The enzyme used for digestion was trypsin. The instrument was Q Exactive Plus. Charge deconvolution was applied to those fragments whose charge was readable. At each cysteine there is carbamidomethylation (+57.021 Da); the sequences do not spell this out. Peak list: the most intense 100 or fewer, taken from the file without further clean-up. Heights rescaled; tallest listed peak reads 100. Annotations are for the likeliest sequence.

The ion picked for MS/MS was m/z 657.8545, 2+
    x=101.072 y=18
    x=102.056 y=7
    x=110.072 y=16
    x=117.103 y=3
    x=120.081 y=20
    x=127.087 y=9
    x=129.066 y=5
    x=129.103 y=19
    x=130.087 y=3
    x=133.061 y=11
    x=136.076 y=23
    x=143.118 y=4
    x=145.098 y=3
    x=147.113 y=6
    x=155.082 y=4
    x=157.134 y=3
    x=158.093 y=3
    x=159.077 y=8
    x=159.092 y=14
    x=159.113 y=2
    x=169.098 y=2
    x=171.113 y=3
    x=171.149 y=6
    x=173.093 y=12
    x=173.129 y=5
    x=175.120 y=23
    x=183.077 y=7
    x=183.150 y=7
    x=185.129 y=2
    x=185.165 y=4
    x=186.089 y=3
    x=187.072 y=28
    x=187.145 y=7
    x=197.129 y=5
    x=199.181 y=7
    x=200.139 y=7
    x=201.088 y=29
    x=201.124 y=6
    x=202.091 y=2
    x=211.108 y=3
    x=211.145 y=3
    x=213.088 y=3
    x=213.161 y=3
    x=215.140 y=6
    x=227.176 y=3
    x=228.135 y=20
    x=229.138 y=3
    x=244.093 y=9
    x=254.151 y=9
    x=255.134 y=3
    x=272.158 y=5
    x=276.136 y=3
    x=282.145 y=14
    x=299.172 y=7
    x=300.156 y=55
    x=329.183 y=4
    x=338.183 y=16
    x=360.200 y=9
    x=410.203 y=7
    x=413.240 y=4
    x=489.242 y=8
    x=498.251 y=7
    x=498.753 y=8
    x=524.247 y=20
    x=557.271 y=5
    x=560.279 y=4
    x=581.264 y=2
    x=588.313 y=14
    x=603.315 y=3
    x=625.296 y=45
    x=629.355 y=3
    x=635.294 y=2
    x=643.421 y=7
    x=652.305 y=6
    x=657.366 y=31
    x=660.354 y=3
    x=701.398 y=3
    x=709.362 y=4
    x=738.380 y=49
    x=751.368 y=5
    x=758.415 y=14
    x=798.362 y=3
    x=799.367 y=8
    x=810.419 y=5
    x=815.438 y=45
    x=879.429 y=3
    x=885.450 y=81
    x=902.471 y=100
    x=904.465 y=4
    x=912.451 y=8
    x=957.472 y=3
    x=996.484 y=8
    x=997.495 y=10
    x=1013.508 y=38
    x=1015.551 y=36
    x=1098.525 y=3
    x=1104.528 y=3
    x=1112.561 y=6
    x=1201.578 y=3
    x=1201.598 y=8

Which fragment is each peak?
101.072 immonium Q, 102.056 immonium E, 143.118 int. GL-CO, 157.134 int. AL-CO, 158.093 y1-NH3, 159.077 a2, 171.113 int. GL, 173.129 int. LS-CO, 175.120 y1, 185.129 int. AL, 185.165 int. LV-CO, 186.089 int. GQ, 187.072 b2, 199.181 int. LL-CO, 201.124 int. LS, 213.161 int. LV, 227.176 int. LL, 228.135 int. GGL, 229.138 int. GGL isotope, 272.158 a3, 282.145 b3-H2O, 300.156 b3, 360.200 y3, 413.240 b4, 489.242 y4, 588.313 y5, 701.398 y6, 758.415 y7, 815.438 y8, 885.450 y9-NH3, 902.471 y9, 1015.551 y10

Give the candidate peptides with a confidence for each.
1. DALLSGGLVEGQR: 99%